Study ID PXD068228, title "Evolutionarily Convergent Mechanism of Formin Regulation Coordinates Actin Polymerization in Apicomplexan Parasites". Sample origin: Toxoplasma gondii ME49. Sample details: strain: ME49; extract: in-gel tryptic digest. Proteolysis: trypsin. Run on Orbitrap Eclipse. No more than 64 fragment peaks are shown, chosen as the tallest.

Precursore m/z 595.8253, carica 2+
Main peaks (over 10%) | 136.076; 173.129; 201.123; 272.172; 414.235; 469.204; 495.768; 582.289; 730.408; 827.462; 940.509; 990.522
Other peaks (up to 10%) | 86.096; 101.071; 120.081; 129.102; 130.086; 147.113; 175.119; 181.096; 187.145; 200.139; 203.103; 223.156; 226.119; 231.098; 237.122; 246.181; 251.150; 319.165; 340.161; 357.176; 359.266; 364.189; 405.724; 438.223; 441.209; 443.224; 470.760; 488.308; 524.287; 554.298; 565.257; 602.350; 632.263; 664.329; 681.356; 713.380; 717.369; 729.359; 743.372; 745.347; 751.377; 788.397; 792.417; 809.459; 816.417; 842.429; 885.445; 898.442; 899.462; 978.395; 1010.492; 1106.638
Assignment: SLYPQNEIVK (confidence 99%)
Elemental formula: C54H87N13O17; Monoisotopic mass: 1189.6343 Da; Error: +1.5 ppm; Bonds covered: 8 of 9; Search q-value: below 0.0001; Species: Toxoplasma gondii; Neutral mass: 1189.636 Da
Interpreted peaks: 147.113 -> y1, 246.181 -> y2, 359.266 -> y3, 488.308 -> y4, 602.350 -> y5, 730.408 -> y6, 827.462 -> y7, 414.235 -> y7²⁺, 990.522 -> y8, 495.768 -> y8²⁺, 201.123 -> b2, 364.189 -> b3, 129.102 -> y1-H2O, 130.086 -> y1-NH3, 713.380 -> y6-NH3, 809.459 -> y7-H2O, 405.724 -> y7-NH3²⁺, 443.224 -> b4-H2O, 173.129 -> a2, 226.119 -> int. PQ, 340.161 -> int. PQN, 357.176 -> int. NEI, 469.204 -> int. PQNE, 582.289 -> int. PQNEI, 681.356 -> int. PQNEIV, 86.096 -> Imm-L/I, 101.071 -> Imm-Q, 136.076 -> Imm-Y